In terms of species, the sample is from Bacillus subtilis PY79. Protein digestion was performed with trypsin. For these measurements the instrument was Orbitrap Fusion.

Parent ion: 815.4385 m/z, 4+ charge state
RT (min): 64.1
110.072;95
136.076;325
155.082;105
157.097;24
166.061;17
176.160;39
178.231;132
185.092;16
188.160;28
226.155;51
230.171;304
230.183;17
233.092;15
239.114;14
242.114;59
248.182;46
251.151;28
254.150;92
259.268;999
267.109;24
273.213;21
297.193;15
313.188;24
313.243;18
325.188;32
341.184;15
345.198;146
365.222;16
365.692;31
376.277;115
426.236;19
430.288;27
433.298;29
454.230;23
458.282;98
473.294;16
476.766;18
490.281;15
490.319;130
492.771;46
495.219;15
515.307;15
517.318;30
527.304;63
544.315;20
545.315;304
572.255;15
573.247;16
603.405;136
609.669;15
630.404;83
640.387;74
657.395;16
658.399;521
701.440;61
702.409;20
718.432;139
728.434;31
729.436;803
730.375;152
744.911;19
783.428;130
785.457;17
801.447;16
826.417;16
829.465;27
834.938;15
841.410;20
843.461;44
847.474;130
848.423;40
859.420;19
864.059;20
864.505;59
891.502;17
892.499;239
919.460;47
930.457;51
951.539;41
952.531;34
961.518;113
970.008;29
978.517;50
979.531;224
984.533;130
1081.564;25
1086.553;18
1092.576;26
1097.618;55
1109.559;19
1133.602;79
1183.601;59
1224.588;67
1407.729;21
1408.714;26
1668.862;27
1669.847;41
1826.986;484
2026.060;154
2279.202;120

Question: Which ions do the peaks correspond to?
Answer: 376.277 -> y1 +K[TMT6plex] | 490.319 -> y2 +N | 603.405 -> y3 +I | 718.432 -> y4 +D | 847.474 -> y5 +E | 984.533 -> y6 +H | 492.771 -> y6++ | 1097.618 -> y7 +I | 785.457 -> y9++ +K[TMT6plex]D | 1826.986 -> y11 +PC[Carbamidomethyl] | 609.669 -> y11+++ | 978.517 -> y12++ +E | 345.198 -> b1 +[TMT6plex]-D | 458.282 -> b2 +L | 545.315 -> b3 +S | 658.399 -> b4 +L | 729.436 -> b5 +A | 892.499 -> b6 +Y | 979.531 -> b7 +S | 1133.602 -> b9 +PG | 1081.564 -> b16++ | 473.294 -> y2-NH3 | 829.465 -> y5-H2O | 970.008 -> y12-NH3++ | 527.304 -> b3-H2O | 640.387 -> b4-H2O | 961.518 -> b7-H2O | 430.288 -> a2 | 517.318 -> a3 | 630.404 -> a4 | 701.440 -> a5 | 864.505 -> a6 | 951.539 -> a7 | 155.082 -> internal-PG | 157.097 -> internal-GV | 185.092 -> internal-SP | 239.114 -> internal-HE-CO | 242.114 -> internal-SPG | 251.151 -> internal-IH | 254.150 -> internal-PGV | 267.109 -> internal-HE | 325.188 -> internal-PGVA | 341.184 -> internal-SPGV | 454.230 -> internal-PGVAE | 495.219 -> internal-DIHE | 730.375 -> internal-PC[Carbamidomethyl]K[TMT6plex]D | 843.461 -> internal-PC[Carbamidomethyl]K[TMT6plex]DI | 110.072 -> imm H | 136.076 -> imm Y | 230.171 -> intact tag

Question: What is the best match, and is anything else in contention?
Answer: {"[TMT6plex]-DLSLAYSPGVAEPC[Carbamidomethyl]K[TMT6plex]DIHEDINK[TMT6plex]": "99%"}

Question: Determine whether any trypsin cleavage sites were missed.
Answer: After K15; 1 in total.

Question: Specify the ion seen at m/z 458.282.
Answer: Assignment for m/z 458.282: b2, i.e. the first 2 residues (DL), charge 1+.